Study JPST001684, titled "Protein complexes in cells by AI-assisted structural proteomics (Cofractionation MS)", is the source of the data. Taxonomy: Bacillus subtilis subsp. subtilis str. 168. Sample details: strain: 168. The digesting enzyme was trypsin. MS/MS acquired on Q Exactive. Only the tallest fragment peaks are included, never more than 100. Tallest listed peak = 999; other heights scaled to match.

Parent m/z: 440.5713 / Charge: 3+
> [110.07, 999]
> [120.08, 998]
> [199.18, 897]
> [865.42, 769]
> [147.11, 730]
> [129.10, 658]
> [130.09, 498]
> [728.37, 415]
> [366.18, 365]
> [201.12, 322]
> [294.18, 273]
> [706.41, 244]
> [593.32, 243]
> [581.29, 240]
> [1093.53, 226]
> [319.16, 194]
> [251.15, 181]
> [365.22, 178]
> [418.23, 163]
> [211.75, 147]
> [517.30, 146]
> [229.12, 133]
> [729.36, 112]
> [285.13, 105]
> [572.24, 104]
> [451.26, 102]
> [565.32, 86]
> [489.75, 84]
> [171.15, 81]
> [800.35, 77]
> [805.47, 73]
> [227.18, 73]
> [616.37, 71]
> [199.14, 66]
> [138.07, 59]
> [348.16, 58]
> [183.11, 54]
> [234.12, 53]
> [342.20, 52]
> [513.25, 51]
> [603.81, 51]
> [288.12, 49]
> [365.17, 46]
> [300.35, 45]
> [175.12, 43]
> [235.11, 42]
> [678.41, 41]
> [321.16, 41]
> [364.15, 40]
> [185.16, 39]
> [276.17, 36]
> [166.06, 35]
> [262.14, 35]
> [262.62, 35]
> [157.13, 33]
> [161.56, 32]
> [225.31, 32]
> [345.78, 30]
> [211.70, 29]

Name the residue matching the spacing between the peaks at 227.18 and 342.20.
Gap: 115.02 | Match: aspartate (D) | Residue mass: 115.03

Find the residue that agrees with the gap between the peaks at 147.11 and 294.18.
The distance between the peaks is 147.07, which fits the residue mass of phenylalanine (F), 147.07.

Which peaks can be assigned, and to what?
147.11 y_1; 294.18 y_2; 365.22 y_3; 183.11 y_3++; 581.29 y_5; 728.37 y_6; 865.42 y_7; 489.75 y_8++; 1093.53 y_9; 603.81 y_10++; 227.18 b_2; 342.20 b_3; 129.10 y_1-H2O; 130.09 y_1-NH3; 276.17 y_2-H2O; 199.18 a_2; 201.12 int(ID-CO); 229.12 int(ID); 235.11 int(FS); 251.15 int(LH); 285.13 int(HF); 288.12 int(SEA); 364.15 int(FSE); 366.18 int(DLH); 513.25 int(DLHF); 110.07 imm(H); 120.08 imm(F)

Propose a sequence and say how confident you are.
LIDLHFSEAFK, 99%

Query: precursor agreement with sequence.
Calculation gives m/z 440.5713, hence an error of -0.1 ppm.